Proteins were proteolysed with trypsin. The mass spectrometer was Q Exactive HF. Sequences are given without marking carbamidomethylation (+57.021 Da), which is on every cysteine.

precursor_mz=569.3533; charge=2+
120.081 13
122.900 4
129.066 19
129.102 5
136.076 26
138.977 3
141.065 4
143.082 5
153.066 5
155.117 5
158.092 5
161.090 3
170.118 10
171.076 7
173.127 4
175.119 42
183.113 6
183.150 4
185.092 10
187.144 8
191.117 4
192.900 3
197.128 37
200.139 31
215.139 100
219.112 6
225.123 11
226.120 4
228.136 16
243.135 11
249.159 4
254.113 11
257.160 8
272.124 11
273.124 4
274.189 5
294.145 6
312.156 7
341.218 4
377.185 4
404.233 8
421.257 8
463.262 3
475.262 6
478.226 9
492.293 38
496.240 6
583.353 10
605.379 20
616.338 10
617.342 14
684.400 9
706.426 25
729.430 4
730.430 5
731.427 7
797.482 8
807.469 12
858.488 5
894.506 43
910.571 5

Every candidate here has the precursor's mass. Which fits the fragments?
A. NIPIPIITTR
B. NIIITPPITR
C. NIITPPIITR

Candidate B. Number of matched b and y ions: 3 for A, 7 for B and 5 for C.

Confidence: very strong, 99%
Fragment annotation: y(1)-NH3+ at 158.092, y(1)+ at 175.119, a(2)+ at 200.139, b(2)+ at 228.136, b(3)+ at 341.218, y(5)+ at 583.353, y(6)+ at 684.400, y(7)+ at 797.482, y(8)+ at 910.571
Probably mixed in: EISTTIAFVR (2+), giving b(2)+ at 243.135, y(2)+ at 274.189, y(3)+ at 421.257, y(4)+ at 492.293, y(5)+ at 605.379, y(6)+ at 706.426, y(7)+ at 807.469, y(8)+ at 894.506